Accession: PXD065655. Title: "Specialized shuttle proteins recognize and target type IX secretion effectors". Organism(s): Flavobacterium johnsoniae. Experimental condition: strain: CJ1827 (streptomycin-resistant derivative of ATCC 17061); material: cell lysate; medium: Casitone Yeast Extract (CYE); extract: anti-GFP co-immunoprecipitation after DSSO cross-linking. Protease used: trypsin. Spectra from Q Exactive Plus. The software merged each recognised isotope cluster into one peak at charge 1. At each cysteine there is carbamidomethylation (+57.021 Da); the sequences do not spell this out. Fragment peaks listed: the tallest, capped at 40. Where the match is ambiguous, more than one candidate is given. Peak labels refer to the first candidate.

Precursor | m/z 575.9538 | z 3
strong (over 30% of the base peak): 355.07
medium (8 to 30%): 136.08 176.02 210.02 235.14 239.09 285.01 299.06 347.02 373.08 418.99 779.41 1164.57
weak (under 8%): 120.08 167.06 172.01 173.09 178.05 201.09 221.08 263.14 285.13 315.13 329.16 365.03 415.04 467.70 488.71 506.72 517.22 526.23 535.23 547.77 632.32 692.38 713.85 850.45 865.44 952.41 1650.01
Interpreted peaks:
- y5, 692.38
- y6, 779.41
- y7, 850.45
- y10, 1164.57
- y11++, 632.32
- y12++, 713.85
- b2, 201.09
- a2, 173.09
- imm Y, 136.08
Best candidate: EAVYVAENASLEM[Oxidation]KR 0.99
Chemical formula: C73H120N20O26S
Monoisotopic mass: 1724.8403 Da
Precursor error: -0.4 ppm
Explained intensity: 18%
Bond coverage: 7 of 14
Residues the ladder does not order: E1-A2, A6-N8, L11-R15